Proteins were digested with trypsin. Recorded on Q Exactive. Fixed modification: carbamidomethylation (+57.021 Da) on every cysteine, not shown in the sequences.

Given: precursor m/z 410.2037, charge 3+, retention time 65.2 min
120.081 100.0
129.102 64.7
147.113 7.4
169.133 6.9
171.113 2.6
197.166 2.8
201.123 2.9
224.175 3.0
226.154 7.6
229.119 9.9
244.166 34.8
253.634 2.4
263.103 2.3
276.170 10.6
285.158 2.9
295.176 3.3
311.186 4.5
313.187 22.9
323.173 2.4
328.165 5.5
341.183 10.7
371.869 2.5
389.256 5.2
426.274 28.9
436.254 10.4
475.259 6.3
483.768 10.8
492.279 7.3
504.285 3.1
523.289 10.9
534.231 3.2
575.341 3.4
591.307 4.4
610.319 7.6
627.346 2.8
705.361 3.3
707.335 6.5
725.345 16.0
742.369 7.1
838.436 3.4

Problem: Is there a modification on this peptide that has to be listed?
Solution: Yes, the following: phosphorylation on S8.

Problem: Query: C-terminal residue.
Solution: Lysine [K].

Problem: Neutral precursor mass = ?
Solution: The value is 1227.589 Da, the product of (m/z − 1.00728) and 3.

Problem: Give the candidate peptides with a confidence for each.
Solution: {"FKIDSNIS(ph)PK": 0.99}

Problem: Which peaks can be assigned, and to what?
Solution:
120.081	immonium F
129.102	y(1)-H2O
147.113	y(1)
201.123	internal-ID-CO
226.154	y(2)-H2O
229.119	internal-ID
244.166	y(2)
276.170	b(2)
313.187	y(3)-H3PO4
389.256	b(3)
426.274	y(4)-H3PO4
492.279	y(9)-H3PO4 2+
504.285	b(4)
591.307	b(5)
627.346	y(6)-H3PO4
705.361	b(6)
742.369	y(7)-H3PO4

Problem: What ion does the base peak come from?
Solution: That peak, m/z 120.081, is immonium F: the immonium ion of phenylalanine.